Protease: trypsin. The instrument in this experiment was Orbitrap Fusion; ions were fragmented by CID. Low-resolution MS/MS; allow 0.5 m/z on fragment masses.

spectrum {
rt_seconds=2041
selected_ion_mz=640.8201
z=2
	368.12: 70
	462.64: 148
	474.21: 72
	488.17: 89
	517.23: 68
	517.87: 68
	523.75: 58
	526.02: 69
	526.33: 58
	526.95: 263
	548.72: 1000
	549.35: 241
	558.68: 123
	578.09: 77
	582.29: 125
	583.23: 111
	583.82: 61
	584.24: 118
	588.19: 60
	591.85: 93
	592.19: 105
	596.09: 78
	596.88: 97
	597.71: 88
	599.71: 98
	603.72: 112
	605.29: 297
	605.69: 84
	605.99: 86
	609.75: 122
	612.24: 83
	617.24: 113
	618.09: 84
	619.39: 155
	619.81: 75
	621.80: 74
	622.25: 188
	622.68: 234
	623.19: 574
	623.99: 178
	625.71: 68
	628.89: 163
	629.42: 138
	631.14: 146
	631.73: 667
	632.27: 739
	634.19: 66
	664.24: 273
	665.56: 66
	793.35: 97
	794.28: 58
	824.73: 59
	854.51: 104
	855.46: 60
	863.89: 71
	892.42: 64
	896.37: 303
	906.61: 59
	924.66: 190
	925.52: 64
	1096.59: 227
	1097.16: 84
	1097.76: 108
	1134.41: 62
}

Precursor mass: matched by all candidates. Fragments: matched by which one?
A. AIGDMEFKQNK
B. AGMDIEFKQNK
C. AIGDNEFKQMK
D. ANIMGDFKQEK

Final answer: A, AIGDMEFKQNK.

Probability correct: 0.99
Fragment matches:
488.17,b5
517.23,y4
548.72,y9++
605.29,y10++
617.24,b6
632.27,precursor-H2O++
664.24,y5
793.35,y6
794.28,y6 13C
892.42,b8
906.61,y7-H2O
924.66,y7
925.52,y7 13C
1096.59,y9
1134.41,b10